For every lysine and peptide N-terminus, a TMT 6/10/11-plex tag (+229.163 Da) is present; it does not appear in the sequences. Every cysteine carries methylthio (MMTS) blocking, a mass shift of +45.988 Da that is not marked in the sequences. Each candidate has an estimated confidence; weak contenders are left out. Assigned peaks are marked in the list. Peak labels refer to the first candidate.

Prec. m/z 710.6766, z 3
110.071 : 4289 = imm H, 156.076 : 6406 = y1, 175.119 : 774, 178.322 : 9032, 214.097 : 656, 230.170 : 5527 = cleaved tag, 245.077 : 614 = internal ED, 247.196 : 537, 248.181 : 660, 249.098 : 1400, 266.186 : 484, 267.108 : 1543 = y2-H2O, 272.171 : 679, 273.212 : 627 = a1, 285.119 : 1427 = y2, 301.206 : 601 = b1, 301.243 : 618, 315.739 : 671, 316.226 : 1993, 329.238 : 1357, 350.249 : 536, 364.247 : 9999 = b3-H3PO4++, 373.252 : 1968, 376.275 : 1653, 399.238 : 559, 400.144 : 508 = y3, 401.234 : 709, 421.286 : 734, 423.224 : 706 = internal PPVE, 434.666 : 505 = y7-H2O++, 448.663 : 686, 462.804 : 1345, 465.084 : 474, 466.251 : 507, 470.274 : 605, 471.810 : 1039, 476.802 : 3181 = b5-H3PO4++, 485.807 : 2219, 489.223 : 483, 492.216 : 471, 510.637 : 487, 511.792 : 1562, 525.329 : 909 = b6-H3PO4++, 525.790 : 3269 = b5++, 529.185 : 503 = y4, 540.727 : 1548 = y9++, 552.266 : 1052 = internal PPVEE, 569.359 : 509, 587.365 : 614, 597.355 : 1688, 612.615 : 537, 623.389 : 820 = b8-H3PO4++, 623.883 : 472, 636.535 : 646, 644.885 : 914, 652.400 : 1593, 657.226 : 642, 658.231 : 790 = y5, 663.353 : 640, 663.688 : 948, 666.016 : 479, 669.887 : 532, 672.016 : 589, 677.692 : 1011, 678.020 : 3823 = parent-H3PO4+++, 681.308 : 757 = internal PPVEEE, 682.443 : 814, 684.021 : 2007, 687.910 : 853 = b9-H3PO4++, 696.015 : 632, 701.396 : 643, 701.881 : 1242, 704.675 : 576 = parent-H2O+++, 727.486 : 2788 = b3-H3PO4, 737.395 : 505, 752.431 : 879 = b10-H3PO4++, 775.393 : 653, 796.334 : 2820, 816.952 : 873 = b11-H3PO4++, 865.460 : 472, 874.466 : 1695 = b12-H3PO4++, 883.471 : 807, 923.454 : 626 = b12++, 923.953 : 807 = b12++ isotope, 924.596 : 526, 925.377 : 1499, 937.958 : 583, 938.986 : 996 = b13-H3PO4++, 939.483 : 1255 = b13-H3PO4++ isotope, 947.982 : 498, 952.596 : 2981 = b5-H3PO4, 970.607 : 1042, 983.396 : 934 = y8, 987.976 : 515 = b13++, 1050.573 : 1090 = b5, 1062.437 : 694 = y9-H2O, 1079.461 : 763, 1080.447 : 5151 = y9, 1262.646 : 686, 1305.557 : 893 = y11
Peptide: AKS(+79.97)PQPPVEEEDEH [very strong, 99%]
Modified residues: phosphorylation on S3 | Molecular formula: C83[13C]8H143N20[15N]2O34P | Calculated monoisotopic mass: 2129.0084 Da | Error: -0.2 ppm | Matched intensity: 54% | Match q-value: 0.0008 | Observed mass: 2129.008 Da | Peptide ends: one end was not made by the enzyme

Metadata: The analysed material came from Mus musculus. Sample details: strain: C57BL/6J; material: quadriceps muscle; extract: TiO2 phosphopeptide enrichment (acetyl-lysine flow-through); sex: female; mixed groups: young, aged, aged + Corylin, pooled reference. Protein digestion was performed with trypsin. Spectrometer: Orbitrap Fusion Lumos.